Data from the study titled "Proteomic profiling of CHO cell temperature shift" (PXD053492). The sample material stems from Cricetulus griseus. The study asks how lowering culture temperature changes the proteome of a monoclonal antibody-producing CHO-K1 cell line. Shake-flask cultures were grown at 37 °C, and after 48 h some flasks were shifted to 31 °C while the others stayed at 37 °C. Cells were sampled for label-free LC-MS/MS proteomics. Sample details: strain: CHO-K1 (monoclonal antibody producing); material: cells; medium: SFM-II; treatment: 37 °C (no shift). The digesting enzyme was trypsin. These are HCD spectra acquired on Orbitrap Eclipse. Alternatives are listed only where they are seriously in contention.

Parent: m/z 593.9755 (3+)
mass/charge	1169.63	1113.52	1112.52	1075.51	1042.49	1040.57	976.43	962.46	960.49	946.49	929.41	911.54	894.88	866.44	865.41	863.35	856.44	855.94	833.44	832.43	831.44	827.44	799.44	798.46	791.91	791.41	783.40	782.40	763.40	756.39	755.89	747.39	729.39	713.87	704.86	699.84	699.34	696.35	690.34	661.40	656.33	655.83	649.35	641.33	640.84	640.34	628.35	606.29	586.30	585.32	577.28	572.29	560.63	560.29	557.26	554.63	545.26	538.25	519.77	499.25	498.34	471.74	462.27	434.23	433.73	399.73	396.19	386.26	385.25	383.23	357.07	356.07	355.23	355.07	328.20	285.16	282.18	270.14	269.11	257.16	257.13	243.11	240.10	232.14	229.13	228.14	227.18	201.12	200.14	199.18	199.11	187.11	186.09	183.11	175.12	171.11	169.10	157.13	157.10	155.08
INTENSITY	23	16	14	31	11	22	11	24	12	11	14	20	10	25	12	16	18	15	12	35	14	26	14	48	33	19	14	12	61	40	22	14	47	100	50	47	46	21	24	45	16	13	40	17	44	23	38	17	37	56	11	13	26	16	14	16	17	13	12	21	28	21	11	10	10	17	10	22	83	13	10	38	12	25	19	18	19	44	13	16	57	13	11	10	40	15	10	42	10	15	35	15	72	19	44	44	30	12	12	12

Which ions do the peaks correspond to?
385.25: y3 | 729.39: y7 | 699.34: y13 2+ | 270.14: b3 | 175.12: y1 | 171.11: a2 | 756.39: y14 2+ 13C | 628.35: y6 | 199.11: b2 | 791.91: y15 2+ 13C | 560.63: y16 3+ 13C | 866.44: y8 | 690.34: y13-H2O 2+ | 755.89: y14 2+ | 499.25: y9 2+ | 791.41: y15 2+ | 282.18: PAL internal | 606.29: y11 2+ | 560.29: y16 3+ | 656.33: y12 2+ 13C | 1113.52: y10 13C | 1112.52: y10 | 383.23: b4 | 655.83: y12 2+ | 355.23: a4 | 782.40: y15-H2O 2+ | 434.23: y8 2+ 13C | 433.73: y8 2+

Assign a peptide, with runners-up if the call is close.
TPALSVVDMHTGGEPLR (90%)